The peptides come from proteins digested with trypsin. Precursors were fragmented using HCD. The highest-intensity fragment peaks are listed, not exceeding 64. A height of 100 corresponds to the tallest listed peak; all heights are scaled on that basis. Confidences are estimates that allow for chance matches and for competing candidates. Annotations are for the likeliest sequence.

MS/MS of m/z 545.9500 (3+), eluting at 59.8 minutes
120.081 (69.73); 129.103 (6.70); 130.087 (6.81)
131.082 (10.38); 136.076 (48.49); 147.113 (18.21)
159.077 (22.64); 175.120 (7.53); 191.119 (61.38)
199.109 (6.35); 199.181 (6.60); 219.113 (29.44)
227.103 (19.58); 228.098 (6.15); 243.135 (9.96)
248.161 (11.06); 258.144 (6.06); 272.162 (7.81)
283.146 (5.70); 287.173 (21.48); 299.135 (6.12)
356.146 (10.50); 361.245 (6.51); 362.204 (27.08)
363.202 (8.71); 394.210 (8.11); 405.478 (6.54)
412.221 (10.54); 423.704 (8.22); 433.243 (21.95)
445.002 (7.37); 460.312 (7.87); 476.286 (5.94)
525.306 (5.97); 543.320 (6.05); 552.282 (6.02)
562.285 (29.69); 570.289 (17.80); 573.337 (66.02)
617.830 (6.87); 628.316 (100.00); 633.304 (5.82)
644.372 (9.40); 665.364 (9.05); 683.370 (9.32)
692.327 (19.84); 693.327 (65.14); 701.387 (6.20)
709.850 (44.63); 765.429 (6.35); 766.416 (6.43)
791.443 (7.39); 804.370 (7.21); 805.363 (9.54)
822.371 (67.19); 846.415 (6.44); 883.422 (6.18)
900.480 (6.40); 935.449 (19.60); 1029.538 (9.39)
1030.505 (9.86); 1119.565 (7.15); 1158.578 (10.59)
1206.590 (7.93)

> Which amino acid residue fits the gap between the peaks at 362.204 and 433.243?
The step is 71.039; alanine (A) has residue mass 71.037 and matches it.

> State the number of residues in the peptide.
It contains 16 residues.

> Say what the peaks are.
  147.113 y1
  362.204 y3
  433.243 y4
  562.285 y5
  693.327 y6
  822.371 y7
  935.449 y8
  1119.565 y10
  1206.590 y11
  159.077 b2
  701.387 b8
  129.103 y1-H2O
  130.087 y1-NH3
  258.144 y2-NH3
  804.370 y7-H2O
  228.098 b3-H2O
  299.135 b4-H2O
  412.221 b5-H2O
  570.289 b7-H2O
  683.370 b8-H2O
  131.082 a2
  272.162 int. SAL

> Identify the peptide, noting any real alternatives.
GTSALSALLEMEASQK
Confidence: 99%
Not ruled out: none found